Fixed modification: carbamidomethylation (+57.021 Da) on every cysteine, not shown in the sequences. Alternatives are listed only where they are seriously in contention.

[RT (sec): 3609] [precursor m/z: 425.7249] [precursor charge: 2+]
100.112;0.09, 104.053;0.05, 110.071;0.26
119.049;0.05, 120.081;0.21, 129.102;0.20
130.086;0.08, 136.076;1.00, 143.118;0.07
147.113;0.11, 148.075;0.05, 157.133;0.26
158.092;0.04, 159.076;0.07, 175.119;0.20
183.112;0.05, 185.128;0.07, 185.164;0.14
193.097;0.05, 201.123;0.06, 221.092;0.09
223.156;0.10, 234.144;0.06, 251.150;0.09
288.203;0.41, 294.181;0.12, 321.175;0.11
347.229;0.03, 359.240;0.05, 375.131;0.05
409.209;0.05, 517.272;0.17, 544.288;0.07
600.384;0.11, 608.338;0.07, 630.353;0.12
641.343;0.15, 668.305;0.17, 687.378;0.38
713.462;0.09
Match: YGINDLR
Conf.: 99%
PTMs: none; Formula: C37H59N11O12; Calculated monoisotopic mass: 849.4345 Da; Intensity explained: 44%; Residues the ladder does not order: N4-D5
Peak identities:
imm(Y)	136.076
y2	288.203
y6	687.378
y1	175.119
y4	517.272
y5	630.353
b2	221.092
a2	193.097
y1-NH3	158.092

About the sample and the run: Enzymatic digestion was performed using trypsin. Spectra were acquired by HCD fragmentation; the instrument was Q Exactive HF.